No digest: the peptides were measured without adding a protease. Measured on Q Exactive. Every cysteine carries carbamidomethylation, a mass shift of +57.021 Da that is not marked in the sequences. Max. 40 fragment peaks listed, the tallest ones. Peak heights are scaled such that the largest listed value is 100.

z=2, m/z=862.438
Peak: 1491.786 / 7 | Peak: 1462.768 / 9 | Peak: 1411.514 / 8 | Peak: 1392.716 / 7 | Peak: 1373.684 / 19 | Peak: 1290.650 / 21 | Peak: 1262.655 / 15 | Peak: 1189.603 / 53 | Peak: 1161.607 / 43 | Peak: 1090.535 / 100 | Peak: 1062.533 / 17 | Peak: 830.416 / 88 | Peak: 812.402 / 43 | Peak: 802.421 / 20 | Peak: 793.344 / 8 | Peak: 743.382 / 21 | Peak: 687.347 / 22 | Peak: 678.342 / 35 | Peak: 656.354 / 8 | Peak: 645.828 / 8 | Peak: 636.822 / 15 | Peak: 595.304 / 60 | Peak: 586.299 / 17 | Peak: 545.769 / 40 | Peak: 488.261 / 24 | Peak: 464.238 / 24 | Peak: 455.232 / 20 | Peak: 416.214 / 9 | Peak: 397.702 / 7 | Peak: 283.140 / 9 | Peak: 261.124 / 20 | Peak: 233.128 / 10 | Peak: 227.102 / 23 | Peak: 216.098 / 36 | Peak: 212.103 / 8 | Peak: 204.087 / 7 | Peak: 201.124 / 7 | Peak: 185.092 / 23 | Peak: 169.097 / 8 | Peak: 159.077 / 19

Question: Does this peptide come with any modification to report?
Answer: The answer is no.

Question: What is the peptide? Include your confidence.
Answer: RPSFPASSPYVTTVGGT
ID confidence: confident, 99%
Alternatives: none

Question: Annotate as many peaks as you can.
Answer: 159.077: y2-H2O; 169.097: int PA; 185.092: int PS; 201.124: int VT; 216.098: y3-H2O; 233.128: int PY-CO; 261.124: int PY; 416.214: y5-H2O; 455.232: b9-H2O²⁺; 464.238: b9²⁺; 488.261: b4; 545.769: b10²⁺; 586.299: b11-H2O²⁺; 595.304: b11²⁺; 636.822: b12-H2O²⁺; 645.828: b12²⁺; 656.354: b6; 687.347: b13-H2O²⁺; 743.382: b7; 802.421: a8; 812.402: b8-H2O; 830.416: b8; 1062.533: a10; 1090.535: b10; 1161.607: a11; 1189.603: b11; 1262.655: a12; 1290.650: b12; 1373.684: b13-H2O

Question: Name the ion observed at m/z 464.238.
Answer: The annotation at m/z 464.238 is b9²⁺, which stands for the first 9 residues (RPSFPASSP), charge 2+.

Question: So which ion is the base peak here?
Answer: The identity of the m/z 1090.535 peak is b10: the first 10 residues (RPSFPASSPY), charge 1+.

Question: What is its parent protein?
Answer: Tripeptidyl-peptidase 1 (Tpp1, O89023, Mus musculus), residues 374 to 390 (shared; other genes: 1).